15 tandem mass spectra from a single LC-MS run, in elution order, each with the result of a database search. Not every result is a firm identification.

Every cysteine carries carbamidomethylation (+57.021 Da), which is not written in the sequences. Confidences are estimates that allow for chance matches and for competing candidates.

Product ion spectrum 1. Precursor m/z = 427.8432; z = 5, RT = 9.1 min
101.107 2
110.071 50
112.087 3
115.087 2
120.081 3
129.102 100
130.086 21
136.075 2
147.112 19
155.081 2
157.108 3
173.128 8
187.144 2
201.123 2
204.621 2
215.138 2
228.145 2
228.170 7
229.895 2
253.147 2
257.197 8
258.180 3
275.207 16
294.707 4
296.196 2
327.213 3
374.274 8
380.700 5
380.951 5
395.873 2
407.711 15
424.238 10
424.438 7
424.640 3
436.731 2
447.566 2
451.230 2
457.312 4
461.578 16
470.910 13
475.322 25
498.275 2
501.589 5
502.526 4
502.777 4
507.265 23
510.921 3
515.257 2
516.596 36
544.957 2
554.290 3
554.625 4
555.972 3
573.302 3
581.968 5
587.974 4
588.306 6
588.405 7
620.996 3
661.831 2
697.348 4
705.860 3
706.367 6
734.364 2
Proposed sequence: unidentified

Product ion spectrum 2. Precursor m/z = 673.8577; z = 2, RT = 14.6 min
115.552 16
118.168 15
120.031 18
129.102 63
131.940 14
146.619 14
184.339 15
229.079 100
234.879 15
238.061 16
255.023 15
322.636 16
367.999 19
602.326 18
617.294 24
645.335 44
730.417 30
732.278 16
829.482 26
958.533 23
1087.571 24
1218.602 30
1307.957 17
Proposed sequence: KMEEVKEANIR (prob. 99%)
Error: -1.1 ppm
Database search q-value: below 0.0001
Species: Homo sapiens
Residues the ladder does not order: E7-R11
Peak labels:
602.33,y5
617.29,b5
730.42,y6
829.48,y7
958.53,y8
1087.57,y9
1218.60,y10

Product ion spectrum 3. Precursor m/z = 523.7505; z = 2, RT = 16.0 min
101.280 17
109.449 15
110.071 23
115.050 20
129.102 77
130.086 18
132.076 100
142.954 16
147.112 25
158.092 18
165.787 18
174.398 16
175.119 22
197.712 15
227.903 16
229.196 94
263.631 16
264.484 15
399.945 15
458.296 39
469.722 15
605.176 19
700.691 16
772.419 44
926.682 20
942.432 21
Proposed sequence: NCGQEPTLK (prob. 85%); or none of these (prob. 15%)
Error: +0.2 ppm
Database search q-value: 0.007
Species: Homo sapiens
Residues the ladder does not order: N1-C2, G3-E5, P6-L8
Peak labels:
129.10,y1-H2O
130.09,y1-NH3
147.11,y1
458.30,y4
772.42,y7

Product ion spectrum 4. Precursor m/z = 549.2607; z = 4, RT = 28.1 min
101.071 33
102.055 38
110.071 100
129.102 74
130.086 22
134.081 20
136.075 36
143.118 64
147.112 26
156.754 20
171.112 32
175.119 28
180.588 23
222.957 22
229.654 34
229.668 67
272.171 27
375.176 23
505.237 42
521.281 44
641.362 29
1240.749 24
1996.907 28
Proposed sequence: no peptide assigned

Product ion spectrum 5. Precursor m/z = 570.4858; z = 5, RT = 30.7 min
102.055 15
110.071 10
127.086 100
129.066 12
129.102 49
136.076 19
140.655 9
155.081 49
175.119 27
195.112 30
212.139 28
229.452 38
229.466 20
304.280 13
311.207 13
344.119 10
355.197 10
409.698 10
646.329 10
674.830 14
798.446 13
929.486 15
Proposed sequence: unassigned

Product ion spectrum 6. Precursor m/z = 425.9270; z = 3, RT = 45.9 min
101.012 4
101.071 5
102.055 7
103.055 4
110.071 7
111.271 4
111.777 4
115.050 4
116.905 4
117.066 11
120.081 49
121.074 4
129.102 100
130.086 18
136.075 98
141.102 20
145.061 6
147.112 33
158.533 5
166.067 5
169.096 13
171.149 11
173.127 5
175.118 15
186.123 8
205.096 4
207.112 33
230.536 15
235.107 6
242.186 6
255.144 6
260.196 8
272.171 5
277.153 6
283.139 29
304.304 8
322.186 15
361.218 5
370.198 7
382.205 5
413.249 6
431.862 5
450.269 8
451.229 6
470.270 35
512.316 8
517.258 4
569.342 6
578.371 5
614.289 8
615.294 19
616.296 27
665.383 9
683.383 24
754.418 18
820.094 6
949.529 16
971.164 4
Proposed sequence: no reliable match

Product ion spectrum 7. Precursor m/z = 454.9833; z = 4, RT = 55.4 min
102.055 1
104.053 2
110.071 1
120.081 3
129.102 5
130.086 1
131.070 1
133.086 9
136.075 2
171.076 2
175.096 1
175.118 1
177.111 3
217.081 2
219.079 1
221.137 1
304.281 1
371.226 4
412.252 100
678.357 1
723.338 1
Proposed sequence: TDMDQIITSKEHLASK (prob. 60%); or none of these (prob. 40%)
Peak labels:
102.06,immonium E
104.05,immonium M
110.07,immonium H
129.10,y1-H2O
130.09,y1-NH3
217.08,b2

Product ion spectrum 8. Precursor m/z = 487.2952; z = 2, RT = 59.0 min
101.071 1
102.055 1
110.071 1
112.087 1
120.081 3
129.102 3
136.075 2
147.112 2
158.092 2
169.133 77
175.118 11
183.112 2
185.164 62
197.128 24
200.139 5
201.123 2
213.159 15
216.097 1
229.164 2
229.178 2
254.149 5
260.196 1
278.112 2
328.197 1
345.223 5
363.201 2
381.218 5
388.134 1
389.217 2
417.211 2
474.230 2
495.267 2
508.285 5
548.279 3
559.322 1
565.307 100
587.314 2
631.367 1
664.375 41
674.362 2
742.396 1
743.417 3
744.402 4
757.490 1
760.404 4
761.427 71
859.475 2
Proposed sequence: LVPVGYGIR (prob. 99%)
Error: +0.2 ppm
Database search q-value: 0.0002
Species: Homo sapiens
Residues the ladder does not order: L1-V2, G7-I8
Peak labels:
112.09,immonium R-NH3
136.08,immonium Y
158.09,y1-NH3
169.13,internal VP-CO
175.12,y1
185.16,a2
197.13,internal VP
213.16,b2
254.15,internal PVG
278.11,internal GYG
328.20,y3-NH3
345.22,y3
381.22,y7²⁺
417.21,internal PVGY
474.23,internal PVGYG
508.29,y4
548.28,y5-NH3
565.31,y5
587.31,internal PVGYGI
664.38,y6
744.40,y7-NH3
761.43,y7

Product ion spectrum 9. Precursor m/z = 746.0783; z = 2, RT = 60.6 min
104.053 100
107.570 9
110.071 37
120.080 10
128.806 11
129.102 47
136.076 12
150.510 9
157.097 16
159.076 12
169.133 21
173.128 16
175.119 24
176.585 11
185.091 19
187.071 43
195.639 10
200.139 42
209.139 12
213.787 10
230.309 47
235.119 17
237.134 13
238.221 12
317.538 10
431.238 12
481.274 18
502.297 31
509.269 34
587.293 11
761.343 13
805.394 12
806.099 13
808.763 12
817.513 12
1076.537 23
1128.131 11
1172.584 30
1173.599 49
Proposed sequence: unassigned

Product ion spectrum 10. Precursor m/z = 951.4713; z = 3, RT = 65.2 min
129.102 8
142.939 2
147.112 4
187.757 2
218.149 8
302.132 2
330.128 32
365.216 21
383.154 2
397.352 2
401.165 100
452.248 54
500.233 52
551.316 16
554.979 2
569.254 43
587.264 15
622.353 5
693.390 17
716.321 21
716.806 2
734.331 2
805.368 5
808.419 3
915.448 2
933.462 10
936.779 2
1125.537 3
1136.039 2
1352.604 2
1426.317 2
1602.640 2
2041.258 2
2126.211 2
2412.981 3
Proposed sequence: none found

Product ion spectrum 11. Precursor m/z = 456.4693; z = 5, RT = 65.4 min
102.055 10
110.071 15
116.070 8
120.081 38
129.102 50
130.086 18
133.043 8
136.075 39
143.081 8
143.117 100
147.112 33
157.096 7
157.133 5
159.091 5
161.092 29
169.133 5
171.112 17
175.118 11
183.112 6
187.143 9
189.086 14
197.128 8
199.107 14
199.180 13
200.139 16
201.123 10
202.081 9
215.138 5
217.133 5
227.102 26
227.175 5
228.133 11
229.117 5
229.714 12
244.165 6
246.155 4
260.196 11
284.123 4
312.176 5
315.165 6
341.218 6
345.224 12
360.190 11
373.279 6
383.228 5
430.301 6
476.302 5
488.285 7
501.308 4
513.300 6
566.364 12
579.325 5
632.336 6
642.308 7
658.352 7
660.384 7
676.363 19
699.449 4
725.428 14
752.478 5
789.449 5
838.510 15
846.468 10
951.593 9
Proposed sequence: GISTKPVYIPEVELNHKLIK (prob. 90%)
Error: +0.2 ppm
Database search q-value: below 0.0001
Species: Homo sapiens
Residues the ladder does not order: G1-I2, S3-Y8, P10-L14, N15-K17
Peak labels:
102.06,immonium E
110.07,immonium H
129.10,y1-H2O
130.09,y1-NH3
136.08,immonium Y
143.12,a2
147.11,y1
171.11,b2
187.14,y3²⁺
260.20,y2
360.19,internal PVY
373.28,y3
488.29,internal KPVY
660.38,y11²⁺
752.48,y6
789.45,y13-H2O²⁺
846.47,b8

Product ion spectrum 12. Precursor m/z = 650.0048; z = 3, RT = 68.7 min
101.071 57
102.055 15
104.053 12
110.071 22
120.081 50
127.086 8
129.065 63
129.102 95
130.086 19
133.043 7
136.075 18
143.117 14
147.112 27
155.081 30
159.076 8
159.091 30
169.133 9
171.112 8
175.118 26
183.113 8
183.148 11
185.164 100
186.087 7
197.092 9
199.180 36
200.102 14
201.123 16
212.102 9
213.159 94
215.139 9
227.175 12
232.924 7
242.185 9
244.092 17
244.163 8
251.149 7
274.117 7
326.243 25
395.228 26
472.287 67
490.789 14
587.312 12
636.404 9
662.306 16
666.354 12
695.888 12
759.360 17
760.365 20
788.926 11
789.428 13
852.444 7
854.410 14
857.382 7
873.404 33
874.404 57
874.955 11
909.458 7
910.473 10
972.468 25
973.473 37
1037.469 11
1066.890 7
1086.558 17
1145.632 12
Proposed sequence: GAAGDWGERANQVLKFTK (prob. 90%)
Error: -1.9 ppm
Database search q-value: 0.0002
Species: Homo sapiens
Residues the ladder does not order: G1-A2, G4-D5, G7-V13, L14-K15, F16-T17
Peak labels:
101.07,a2
102.06,immonium E
120.08,immonium F
129.07,b2
129.10,y1-H2O
130.09,y1-NH3
147.11,y1
159.09,immonium W
200.10,b3
244.09,internal AGD
395.23,y3
636.40,y5
695.89,y12²⁺
788.93,y13²⁺
789.43,y13²⁺+i
874.96,y15²⁺
910.47,y16²⁺

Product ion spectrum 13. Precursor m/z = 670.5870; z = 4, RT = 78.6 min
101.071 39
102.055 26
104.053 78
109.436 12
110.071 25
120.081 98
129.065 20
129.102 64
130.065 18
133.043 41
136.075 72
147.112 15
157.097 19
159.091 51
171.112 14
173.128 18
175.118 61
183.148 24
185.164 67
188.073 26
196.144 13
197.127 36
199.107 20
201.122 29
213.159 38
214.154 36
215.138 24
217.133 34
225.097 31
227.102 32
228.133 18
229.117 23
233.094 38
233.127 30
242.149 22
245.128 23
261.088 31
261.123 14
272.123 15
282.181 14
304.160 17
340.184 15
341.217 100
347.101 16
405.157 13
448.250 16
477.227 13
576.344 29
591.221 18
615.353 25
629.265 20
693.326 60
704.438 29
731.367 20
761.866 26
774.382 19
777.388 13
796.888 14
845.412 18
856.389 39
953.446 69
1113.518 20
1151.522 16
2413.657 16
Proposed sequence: IVQIPFCGEIDCEDWIKKTTAR (prob. 90%)
Error: -0.3 ppm
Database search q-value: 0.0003
Species: Homo sapiens
Residues the ladder does not order: I1-V2, P5-I10, D11-I16, T19-A21
Peak labels:
101.07,immonium Q
102.06,immonium E
120.08,immonium F
133.04,immonium C(cam)
159.09,immonium W
175.12,y1
185.16,a2
213.16,b2
341.22,b3
347.10,internal CGE
405.16,internal PFC
448.25,y4
576.34,y5
591.22,internal PFCGE
704.44,y6
761.87,y12²⁺
1113.52,y18²⁺

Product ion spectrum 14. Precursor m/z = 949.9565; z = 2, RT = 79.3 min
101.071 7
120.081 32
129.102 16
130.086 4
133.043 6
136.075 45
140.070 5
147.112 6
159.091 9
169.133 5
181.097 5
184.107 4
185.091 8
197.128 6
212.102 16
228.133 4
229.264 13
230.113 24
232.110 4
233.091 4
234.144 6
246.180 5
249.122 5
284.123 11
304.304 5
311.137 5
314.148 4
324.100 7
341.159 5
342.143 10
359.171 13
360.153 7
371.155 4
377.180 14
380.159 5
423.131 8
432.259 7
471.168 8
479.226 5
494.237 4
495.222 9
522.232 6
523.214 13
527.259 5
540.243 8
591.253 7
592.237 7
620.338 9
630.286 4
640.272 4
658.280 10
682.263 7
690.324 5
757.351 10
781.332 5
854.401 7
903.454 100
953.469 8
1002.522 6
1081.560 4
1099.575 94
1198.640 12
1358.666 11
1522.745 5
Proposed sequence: QTFYCVPVPGESTWVK via the M+1 peak (prob. 90%)
Residues the ladder does not order: Q1-T2, P9-E11, S12-T13
Peak labels:
101.07,a1
120.08,immonium F
129.10,y1-H2O
130.09,y1-NH3
133.04,immonium C(cam)
136.08,immonium Y
147.11,y1
159.09,immonium W
169.13,internal VP-CO
197.13,internal VP
212.10,b2-H2O
230.11,b2
246.18,y2
249.12,internal TF
284.12,internal PGE
311.14,internal FY
324.10,internal YC
359.17,b3-H2O
360.15,b3-NH3
371.16,internal PGES
377.18,b3
432.26,y3
471.17,internal FYC
522.23,b4-H2O
523.21,b4-NH3
540.24,b4
620.34,y5
658.28,internal PGESTW
682.26,b5-H2O
781.33,b6-H2O
903.45,y8
1002.52,y9
1081.56,y10-H2O
1099.58,y10
1198.64,y11
1358.67,y12

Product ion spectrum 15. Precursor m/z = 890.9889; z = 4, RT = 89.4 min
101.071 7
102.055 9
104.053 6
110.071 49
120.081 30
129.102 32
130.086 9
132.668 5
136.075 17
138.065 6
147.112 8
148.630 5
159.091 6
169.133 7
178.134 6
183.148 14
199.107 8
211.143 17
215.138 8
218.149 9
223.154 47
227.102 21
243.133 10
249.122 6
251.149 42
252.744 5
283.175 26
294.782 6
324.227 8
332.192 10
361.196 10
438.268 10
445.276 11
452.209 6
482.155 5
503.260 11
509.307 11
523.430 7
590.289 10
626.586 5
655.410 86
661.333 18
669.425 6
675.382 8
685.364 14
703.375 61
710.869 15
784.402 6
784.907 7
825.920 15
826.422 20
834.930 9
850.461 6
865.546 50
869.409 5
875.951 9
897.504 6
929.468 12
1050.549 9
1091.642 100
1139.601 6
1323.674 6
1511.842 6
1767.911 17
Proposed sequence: not identified

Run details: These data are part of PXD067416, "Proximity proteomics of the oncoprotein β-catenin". Biological source: Homo sapiens. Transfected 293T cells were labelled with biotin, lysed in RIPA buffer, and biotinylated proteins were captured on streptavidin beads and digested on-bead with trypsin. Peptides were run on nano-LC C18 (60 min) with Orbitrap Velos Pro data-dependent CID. Sample details: strain: HEK293T; material: cells, streptavidin pull-down of biotinylated proteins; treatment: biotin; dose: 500 µM biotin; time: 3 h biotin labelling; medium: DMEM with 10% fetal bovine serum. The peptides come from proteins digested with trypsin. Precursors were fragmented using HCD; instrument: LTQ Orbitrap Velos.